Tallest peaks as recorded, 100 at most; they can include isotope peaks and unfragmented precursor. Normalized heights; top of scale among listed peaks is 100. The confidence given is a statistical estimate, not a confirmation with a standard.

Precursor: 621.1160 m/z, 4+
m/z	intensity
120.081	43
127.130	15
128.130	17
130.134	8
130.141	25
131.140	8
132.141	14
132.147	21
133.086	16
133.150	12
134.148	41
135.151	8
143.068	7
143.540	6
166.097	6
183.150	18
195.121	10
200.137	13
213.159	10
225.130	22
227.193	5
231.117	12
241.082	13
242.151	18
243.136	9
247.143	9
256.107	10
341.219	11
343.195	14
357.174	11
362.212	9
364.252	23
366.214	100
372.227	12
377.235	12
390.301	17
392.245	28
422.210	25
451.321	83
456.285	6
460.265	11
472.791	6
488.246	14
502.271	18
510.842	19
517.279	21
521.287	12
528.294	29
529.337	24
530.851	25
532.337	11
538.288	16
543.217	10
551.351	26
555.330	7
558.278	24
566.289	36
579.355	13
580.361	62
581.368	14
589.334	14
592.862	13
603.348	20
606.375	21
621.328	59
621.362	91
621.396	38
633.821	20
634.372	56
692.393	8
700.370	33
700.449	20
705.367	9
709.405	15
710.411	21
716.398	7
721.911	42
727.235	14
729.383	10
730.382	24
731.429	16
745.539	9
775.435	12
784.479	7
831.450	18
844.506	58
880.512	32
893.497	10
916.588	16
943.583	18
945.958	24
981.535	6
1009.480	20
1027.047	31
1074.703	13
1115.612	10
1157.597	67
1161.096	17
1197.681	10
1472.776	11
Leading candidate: [+304.2071]-SELPLVIQTFLNLEEK[+304.2071]
P(correct): 0.99
PTMs: a TMTpro tag on the N-terminus and a TMTpro tag on K16
Calculated mass: 2480.4387 Da
Bonds covered: 9 of 15
Protein: Sodium-coupled neutral amino acid transporter 3 (SLC38A3, Q99624)
Protein positions: 166-181
Order taken from the database: I7-L13
Fragment assignments: imm F (120.081), reporter ion (127.130), reporter ion (128.130), reporter ion (130.134), reporter ion (130.141), reporter ion (131.140), reporter ion (132.141), reporter ion (132.147), reporter ion (133.150), reporter ion (134.148), reporter ion (135.151), internal VIQ (341.219), internal IQT (343.195), internal NLE (357.174), a1 (364.252), b1 (392.245), y1 (451.321), y5-NH3^2+ (460.265), b2 (521.287), internal PLVIQ (551.351), y2 (580.361), y2 13C (581.368), a3 (606.375), b3 (634.372), y3 (709.405), b4 (731.429), b5 (844.506), b6 (943.583)

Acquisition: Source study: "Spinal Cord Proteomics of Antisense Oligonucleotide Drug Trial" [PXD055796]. The sample was obtained from Homo sapiens. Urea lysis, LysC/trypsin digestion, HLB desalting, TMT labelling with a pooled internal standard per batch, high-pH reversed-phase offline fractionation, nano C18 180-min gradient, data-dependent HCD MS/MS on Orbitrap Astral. The sample: run type: fraction series; material: spinal cord tissue; extract: high-pH reversed-phase peptide fraction; fraction: 24. The protease used was trypsin. Fragment spectra were generated by HCD and measured on Orbitrap Astral.